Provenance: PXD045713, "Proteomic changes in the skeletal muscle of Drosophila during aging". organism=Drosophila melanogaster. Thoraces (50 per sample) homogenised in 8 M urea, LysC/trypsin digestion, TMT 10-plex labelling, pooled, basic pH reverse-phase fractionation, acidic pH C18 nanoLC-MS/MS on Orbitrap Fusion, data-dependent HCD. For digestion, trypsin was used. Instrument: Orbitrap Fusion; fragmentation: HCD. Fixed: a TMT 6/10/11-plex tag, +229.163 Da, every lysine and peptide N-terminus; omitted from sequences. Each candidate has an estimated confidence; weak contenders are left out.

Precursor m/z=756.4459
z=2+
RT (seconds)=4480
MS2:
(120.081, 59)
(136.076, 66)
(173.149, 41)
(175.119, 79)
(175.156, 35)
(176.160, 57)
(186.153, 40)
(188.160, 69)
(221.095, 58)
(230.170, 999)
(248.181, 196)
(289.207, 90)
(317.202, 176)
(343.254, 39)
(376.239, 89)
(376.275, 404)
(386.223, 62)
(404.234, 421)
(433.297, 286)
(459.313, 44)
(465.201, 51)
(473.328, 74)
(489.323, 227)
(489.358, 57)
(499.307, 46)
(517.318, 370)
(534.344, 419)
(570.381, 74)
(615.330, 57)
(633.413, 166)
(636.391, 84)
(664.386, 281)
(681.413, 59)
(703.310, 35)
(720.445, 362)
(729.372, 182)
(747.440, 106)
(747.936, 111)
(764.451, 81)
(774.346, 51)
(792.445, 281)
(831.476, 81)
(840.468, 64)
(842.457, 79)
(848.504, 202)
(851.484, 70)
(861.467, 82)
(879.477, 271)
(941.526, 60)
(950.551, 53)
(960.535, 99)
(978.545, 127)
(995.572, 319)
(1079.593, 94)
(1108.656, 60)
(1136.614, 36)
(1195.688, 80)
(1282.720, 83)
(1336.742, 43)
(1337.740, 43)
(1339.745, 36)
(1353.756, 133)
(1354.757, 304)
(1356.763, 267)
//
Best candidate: SSIFQSVTGK
How sure: 99%
Error: +0.8 ppm | Share of listed intensity explained: 73% | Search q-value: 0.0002 | Measured neutral mass: 1510.877 Da | Residues whose order the peaks leave open: none
Fragment ions: tag ion (230.170) | b2 (404.234) | y3 (534.344) | y1 (376.275) | b3 (517.318) | y5 (720.445) | y7 (995.572) | y2 (433.297) | b4 (664.386) | b5 (792.445) | b6 (879.477) | a3 (489.323) | y6 (848.504) | b1 (317.202) | y4 (633.413) | b7 (978.545) | precursor-NH3++ (747.936) | precursor-H2O++ (747.440) | b7-H2O (960.535) | b8 (1079.593) | a1 (289.207) | a2 (376.239) | a4 (636.391) | b6-H2O (861.467) | a5 (764.451) | y6-NH3 (831.476) | y9 (1195.688) | a6 (851.484) | b2-H2O (386.223) | y8 (1108.656) | F immonium (120.081) | a7 (950.551) | b3-H2O (499.307) | b9 (1136.614)